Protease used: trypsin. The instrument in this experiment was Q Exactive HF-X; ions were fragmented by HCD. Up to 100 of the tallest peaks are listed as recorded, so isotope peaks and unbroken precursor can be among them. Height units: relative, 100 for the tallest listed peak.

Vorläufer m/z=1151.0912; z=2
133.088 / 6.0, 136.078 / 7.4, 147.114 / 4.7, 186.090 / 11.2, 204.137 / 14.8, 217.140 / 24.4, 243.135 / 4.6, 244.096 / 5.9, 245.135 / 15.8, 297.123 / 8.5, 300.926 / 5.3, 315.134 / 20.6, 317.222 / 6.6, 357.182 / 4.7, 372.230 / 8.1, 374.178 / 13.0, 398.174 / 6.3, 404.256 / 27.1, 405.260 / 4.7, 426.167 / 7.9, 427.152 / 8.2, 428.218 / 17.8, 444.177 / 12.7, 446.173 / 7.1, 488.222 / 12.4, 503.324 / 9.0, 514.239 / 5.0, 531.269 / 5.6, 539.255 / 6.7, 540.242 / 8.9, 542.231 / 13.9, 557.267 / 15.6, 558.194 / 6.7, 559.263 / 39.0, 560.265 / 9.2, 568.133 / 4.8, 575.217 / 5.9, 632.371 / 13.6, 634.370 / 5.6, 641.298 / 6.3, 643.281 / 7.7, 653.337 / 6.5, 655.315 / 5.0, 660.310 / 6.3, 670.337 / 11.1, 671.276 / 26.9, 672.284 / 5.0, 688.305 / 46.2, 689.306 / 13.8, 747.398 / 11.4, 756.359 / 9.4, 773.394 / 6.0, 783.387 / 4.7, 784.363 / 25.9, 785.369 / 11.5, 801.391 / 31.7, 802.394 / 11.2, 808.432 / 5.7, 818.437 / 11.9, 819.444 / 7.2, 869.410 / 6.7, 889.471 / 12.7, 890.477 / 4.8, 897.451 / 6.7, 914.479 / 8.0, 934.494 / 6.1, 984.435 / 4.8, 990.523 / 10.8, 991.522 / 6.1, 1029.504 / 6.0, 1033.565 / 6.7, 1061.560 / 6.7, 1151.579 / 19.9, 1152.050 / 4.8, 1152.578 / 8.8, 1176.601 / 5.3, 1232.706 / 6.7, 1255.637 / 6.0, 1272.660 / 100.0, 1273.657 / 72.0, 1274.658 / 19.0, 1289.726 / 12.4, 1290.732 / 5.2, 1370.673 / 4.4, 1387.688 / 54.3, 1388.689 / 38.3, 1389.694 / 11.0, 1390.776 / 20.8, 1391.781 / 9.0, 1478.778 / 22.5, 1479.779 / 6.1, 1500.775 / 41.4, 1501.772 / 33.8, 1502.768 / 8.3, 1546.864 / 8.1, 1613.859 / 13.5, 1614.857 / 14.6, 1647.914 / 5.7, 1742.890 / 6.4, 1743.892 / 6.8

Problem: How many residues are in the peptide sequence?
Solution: 22 residues in total.

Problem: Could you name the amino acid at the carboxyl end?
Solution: K = lysine.

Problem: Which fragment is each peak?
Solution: 1272.660: y_13, 1273.657: y_13 isotope, 1387.688: y_14, 688.305: b_6, 1500.775: y_15, 559.263: b_5, 1388.689: y_14 isotope, 1501.772: y_15 isotope, 801.391: b_7, 404.256: y_4, 671.276: b_6-NH3, 784.363: b_7-NH3, 217.140: a_2, 315.134: int ENA, 1274.658: y_13 2nd isotope, 428.218: int IENA, 245.135: b_2, 204.137: y_2, 1614.857: y_16 isotope, 542.231: b_5-NH3, 689.306: b_6 isotope, 632.371: y_6, 1613.859: y_16, 374.178: b_3, 444.177: int ENAE, 889.471: y_9, 488.222: b_4, 818.437: y_8, 785.369: b_7-NH3 isotope, 747.398: y_7, 186.090: int NA, 802.394: b_7 isotope, 1389.694: y_14 2nd isotope, 990.523: y_10, 560.265: b_5 isotope, 503.324: y_5, 297.123: int ENA-H2O, 1502.768: y_15 2nd isotope, 914.479: b_8, 819.444: y_8 isotope, 1743.892: y_17 isotope, 1061.560: y_11, 897.451: b_8-NH3, 317.222: y_3, 1742.890: y_17, 660.310: a_6, 398.174: int DPNA, 991.522: y_10 isotope, 1029.504: b_9, 1255.637: y_13-NH3, 773.394: a_7, 244.096: int EN, 531.269: a_5, 672.284: b_6-NH3 isotope, 890.477: y_9 isotope, 405.260: y_4 isotope, 357.182: int IEN, 783.387: b_7-H2O, 147.114: y_1, 243.135: int IE, 1370.673: y_14-NH3

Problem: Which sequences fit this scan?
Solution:
- MIENAEIIDPNATAADEVSLGK 90%